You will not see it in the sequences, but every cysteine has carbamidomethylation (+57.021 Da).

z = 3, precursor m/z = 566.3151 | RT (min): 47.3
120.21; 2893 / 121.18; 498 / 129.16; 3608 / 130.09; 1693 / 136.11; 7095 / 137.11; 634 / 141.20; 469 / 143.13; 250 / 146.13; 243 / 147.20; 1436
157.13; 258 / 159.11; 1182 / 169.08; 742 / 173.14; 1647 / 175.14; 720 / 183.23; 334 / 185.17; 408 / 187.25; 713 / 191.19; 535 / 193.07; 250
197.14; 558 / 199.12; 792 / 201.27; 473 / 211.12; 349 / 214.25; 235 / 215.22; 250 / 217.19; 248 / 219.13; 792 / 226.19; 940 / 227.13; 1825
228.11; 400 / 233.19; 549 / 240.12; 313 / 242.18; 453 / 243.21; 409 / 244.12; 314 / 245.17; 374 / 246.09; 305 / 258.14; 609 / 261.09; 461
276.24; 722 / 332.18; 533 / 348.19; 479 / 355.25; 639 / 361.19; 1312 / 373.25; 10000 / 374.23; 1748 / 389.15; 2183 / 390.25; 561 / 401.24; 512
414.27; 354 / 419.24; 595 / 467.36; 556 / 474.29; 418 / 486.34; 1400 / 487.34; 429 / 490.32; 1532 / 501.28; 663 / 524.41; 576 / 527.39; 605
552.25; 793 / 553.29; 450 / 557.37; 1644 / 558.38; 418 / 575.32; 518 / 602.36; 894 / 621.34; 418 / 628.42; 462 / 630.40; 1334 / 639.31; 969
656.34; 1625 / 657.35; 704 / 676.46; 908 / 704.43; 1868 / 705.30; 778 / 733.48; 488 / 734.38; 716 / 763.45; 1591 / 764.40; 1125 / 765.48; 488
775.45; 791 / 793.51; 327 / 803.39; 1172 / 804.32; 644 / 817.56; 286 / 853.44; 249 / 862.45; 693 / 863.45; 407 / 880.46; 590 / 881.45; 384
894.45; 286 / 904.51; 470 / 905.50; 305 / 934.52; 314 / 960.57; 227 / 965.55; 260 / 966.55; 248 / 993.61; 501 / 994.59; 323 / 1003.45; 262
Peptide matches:
#1 K(me)VPAGYYSLFAIPEK: likely, 65%
Precursor neutral mass: 1695.923 Da
Fragment annotation:
120.21 Imm-F
129.16 y1-H2O
136.11 Imm-Y
147.20 y1
214.25 a2
242.18 b2
258.14 y2-H2O
276.24 y2
355.25 y3-H2O
373.25 y3
374.23 y3 13C
467.36 b5
486.34 y4
487.34 y4 13C
557.37 y5
558.38 y5 13C
602.36 a6
630.40 b6
704.43 y6
705.30 y6 13C
793.51 b7
817.56 y7
880.46 b8
881.45 b8 13C
904.51 y8
905.50 y8 13C
993.61 b9
994.59 b9 13C

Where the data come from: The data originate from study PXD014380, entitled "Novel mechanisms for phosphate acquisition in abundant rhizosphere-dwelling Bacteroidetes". Sample: Flavobacterium sp. 316. Sample conditions: strain: DSM2064 (UW101); treatment: phosphate deplete; dose: 50 µM KH2PO4; medium: Minimal A medium with glucose. Digested with trypsin. The measurements were made on Orbitrap Fusion ETD. Fragment m/z values are accurate only to about 0.5.